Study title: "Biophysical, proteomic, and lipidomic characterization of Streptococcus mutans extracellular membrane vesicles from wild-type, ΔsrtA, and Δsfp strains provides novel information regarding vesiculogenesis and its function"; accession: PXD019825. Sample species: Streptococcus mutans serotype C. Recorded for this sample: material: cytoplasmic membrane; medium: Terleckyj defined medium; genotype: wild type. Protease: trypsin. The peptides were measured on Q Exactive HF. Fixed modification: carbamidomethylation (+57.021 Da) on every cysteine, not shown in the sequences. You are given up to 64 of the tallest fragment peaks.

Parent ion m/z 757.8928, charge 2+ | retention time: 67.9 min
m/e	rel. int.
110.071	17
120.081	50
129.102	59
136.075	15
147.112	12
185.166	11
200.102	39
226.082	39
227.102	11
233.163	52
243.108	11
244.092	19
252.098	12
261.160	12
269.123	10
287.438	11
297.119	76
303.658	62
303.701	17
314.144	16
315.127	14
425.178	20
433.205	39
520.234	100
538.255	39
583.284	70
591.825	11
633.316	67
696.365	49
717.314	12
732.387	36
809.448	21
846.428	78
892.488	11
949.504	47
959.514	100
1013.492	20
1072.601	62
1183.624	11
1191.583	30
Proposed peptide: ENAQLLNVISGNDK
Match probability: 99%
Modifications: none
Calculated monoisotopic mass: 1513.7736 Da
Bonds covered: 10 of 13
Protein: Glutamyl-tRNA(Gln) amidotransferase subunit A (gatA, Q8DSG5)
Species: Streptococcus mutans
Measured neutral mass: 1513.771 Da
Residues the ladder does not order: E1-N2, G11-D13
Peak identities:
m/z 129.102: y1-H2O
m/z 147.112: y1
m/z 200.102: int AQ
m/z 226.082: b2-H2O
m/z 244.092: b2
m/z 297.119: b3-H2O
m/z 314.144: int NAQ
m/z 315.127: b3
m/z 425.178: b4-H2O
m/z 433.205: y4
m/z 520.234: y5
m/z 538.255: b5-H2O
m/z 591.825: y11-H2O^2
m/z 633.316: y6
m/z 732.387: y7
m/z 846.428: y8
m/z 959.514: y9
m/z 1072.601: y10
m/z 1183.624: y11-NH3